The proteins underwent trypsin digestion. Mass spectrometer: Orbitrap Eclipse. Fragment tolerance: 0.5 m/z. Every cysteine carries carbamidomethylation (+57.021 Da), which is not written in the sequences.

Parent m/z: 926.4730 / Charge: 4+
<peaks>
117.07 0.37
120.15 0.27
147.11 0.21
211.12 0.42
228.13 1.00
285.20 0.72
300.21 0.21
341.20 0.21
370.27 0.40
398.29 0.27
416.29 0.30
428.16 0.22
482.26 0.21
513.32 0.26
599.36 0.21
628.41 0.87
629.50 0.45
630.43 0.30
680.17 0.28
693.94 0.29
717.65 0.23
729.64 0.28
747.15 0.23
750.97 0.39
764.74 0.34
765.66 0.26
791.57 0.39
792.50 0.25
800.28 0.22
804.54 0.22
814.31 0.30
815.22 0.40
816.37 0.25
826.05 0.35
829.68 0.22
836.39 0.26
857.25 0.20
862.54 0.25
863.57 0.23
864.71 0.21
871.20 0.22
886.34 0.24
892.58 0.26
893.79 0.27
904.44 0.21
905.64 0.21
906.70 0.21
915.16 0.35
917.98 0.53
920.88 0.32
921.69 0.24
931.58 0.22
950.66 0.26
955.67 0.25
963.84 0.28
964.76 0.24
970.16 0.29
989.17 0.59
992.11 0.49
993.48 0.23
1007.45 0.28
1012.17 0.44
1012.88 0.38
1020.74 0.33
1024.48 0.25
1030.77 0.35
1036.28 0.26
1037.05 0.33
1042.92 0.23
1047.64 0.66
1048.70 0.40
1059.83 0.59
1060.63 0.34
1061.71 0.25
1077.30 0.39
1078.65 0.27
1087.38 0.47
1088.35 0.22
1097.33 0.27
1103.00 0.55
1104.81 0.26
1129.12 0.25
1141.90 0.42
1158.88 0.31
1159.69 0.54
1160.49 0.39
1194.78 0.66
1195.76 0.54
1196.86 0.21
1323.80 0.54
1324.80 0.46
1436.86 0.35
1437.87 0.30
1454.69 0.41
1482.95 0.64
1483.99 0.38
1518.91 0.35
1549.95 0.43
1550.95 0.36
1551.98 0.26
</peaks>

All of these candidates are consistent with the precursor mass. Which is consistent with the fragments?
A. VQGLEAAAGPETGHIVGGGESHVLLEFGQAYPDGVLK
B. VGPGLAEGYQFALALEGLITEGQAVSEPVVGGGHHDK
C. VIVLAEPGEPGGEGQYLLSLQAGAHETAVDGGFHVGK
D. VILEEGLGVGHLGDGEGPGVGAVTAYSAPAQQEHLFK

Choose A, VQGLEAAAGPETGHIVGGGESHVLLEFGQAYPDGVLK.

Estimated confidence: 99%
Fragment annotation:
  120.15 Imm-F
  147.11 y1
  228.13 b2
  285.20 b3
  398.29 b4
  416.29 y4
  513.32 y5-H2O
  628.41 y6
  629.50 y6 iso1
  791.57 y7
  792.50 y7 iso1
  862.54 y8
  886.34 b27³⁺
  893.79 y16²⁺
  950.66 b21-H2O²⁺
  1036.28 y31³⁺
  1047.64 y10
  1048.70 y10 iso1
  1059.83 y32³⁺
  1087.38 y21²⁺
  1103.00 y33³⁺
  1159.69 y35³⁺
  1194.78 y11
  1195.76 y11 iso1
  1323.80 y12
  1324.80 y12 iso1
  1436.86 y13
  1437.87 y13 iso1
  1549.95 y14
  1550.95 y14 iso1